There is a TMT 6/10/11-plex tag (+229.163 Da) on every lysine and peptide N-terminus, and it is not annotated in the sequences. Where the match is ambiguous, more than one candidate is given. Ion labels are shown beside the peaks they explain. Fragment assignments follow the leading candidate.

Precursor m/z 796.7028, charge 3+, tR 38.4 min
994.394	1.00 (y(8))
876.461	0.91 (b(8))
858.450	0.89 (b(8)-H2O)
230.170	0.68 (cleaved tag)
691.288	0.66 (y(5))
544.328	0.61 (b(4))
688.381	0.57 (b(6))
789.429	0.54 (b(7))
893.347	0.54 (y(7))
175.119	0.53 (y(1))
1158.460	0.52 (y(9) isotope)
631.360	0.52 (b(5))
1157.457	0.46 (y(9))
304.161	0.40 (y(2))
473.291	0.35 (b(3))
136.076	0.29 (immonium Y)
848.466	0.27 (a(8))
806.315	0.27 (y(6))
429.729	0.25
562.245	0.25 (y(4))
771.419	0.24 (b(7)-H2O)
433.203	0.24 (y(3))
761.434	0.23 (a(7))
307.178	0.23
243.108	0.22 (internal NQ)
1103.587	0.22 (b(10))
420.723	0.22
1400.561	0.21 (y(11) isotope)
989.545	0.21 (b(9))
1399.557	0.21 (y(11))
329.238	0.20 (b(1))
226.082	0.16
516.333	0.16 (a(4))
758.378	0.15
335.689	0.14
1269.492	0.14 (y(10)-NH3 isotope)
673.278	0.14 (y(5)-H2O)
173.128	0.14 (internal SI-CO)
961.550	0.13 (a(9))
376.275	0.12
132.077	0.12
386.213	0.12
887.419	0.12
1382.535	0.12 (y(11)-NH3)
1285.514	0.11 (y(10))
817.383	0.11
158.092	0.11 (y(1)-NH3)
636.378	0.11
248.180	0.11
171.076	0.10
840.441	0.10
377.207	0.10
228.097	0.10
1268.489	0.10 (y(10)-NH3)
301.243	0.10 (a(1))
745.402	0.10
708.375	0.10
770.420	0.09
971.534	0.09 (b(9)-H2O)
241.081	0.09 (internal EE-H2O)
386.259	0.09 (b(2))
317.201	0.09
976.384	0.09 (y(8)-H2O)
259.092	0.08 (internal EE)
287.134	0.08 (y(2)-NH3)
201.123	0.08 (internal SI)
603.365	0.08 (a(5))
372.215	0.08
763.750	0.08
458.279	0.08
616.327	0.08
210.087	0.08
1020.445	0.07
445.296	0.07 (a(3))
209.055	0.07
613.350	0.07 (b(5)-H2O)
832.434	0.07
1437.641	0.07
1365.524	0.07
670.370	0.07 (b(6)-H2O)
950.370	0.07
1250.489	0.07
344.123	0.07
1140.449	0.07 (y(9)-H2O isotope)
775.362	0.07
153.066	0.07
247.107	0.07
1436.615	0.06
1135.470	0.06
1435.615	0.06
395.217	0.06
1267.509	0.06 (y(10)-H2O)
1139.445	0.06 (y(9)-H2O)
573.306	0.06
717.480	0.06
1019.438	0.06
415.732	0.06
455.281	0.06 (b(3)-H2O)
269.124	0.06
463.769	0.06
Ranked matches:
1) VGSASGTSINQYTSDEEEER, 99%
Elemental formula: C94[13C]4H155N26[15N]O42
Error: -2.6 ppm
From protein: RE57120p (Dmel\CG10465, Q7JZ62)
Residues whose order the peaks leave open: none
Another precursor seems to contribute: LDDSDSTYGAYR, 2+, precursor 796.37. Ions: b(2) 458.28, b(3) 573.31, b(5) 775.36, y(7) 817.38, y(9) 1019.44

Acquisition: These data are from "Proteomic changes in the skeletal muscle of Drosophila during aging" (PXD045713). Sample organism: Drosophila melanogaster. Proteins were digested with trypsin. Instrument: Orbitrap Fusion (fragmentation by HCD).